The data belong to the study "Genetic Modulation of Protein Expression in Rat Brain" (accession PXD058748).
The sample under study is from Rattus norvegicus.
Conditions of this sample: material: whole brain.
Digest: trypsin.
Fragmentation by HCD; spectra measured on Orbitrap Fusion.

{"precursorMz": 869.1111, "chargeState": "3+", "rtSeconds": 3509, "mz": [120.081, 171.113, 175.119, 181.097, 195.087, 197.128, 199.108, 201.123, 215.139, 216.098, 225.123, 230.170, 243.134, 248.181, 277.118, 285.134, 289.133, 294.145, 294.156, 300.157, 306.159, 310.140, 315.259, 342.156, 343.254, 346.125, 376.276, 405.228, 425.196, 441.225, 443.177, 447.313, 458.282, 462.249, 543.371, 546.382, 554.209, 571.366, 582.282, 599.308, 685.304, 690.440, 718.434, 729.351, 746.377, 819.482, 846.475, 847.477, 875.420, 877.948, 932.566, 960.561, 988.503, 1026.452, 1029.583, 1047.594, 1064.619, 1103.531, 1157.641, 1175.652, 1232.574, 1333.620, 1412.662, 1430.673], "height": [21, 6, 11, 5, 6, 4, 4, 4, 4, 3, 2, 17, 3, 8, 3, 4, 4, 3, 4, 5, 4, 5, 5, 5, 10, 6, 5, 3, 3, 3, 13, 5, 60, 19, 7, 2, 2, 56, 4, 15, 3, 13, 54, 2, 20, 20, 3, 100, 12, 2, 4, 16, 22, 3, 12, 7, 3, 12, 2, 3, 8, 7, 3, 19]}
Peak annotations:
120.081: Imm-F
171.113: internal PT-CO
175.119: y1
181.097: internal PT-H2O
195.087: internal HG
199.108: internal PT
201.123: internal IS
215.139: internal EI-CO
216.098: internal SQ
225.123: internal EI-H2O
230.170: whole tag
243.134: internal EI
277.118: internal FE
285.134: internal FH
289.133: y2-NH3
294.156: internal HGV
300.157: y5 2+
306.159: y2
315.259: a1
342.156: internal FHG
343.254: b1
346.125: internal TED
405.228: y3
425.196: internal HGVM
441.225: internal FHGV
443.177: internal PTED
458.282: b2
462.249: y4
543.371: a3
571.366: b3
582.282: y5-NH3
599.308: y5
685.304: internal PTEDLE
690.440: a4
718.434: b4
729.351: y6-NH3
746.377: y6
819.482: a5
847.477: b5
875.420: y7
932.566: a6
960.561: b6
988.503: y8
1029.583: b7-H2O
1047.594: b7
1103.531: y9
1157.641: b8-H2O
1175.652: b8
1232.574: y10
1333.620: y11
1412.662: y12-H2O
1430.673: y12
Ranking:
#1 (tmt)-LDLFEISQPTEDLEFHGVMR	99%
Modified residues: a TMT 6/10/11-plex tag on the N-terminus; Elemental formula: C114[13C]4H182N27[15N]O36S; Calculated mass: 2604.3097 Da; Bond coverage: 19 of 19; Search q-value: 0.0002; From protein: Afadin (Afdn, O35889); Species: Rattus norvegicus; Precursor neutral mass: 2604.311 Da